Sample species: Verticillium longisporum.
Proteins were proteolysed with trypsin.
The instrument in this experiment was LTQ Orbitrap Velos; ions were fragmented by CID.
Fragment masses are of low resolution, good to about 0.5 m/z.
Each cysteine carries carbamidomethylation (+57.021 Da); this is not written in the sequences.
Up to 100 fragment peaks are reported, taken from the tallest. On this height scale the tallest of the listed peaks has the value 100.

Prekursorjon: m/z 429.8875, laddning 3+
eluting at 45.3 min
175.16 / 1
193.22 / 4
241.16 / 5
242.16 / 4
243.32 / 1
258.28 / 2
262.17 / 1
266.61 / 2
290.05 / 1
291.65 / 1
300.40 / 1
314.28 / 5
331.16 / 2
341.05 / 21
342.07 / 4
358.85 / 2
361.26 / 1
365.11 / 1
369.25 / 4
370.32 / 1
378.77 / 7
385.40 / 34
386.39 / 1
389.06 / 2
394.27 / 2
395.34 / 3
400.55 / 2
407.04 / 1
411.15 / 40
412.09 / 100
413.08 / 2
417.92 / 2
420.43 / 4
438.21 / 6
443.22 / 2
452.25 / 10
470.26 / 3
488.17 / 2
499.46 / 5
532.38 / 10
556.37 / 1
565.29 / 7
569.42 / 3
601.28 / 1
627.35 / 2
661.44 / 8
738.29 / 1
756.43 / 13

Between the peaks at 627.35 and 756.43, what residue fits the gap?
A residue mass of 129.04, that of glutamate (E), matches the observed gap of 129.08.

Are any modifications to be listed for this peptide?
None to report.

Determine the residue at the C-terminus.
R = arginine.

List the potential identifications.
ASGPWQEFPLR
Confidence in the match: 99%

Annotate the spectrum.
193.22,y3++
241.16,b5-H2O++
314.28,b6++
378.77,b7++
385.40,y3+
386.39,y3+ isotope
395.34,y6++
452.25,b8++
499.46,b5+
532.38,y4+
565.29,y9++
627.35,b6+
661.44,y5+
756.43,b7+

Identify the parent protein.
ribonuclease T1 (HYQ45_008897, A0A8I3AQS9), residues 82 to 92.

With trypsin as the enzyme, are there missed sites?
No site was missed.

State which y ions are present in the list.
y3, y4, y5, y6 and y9.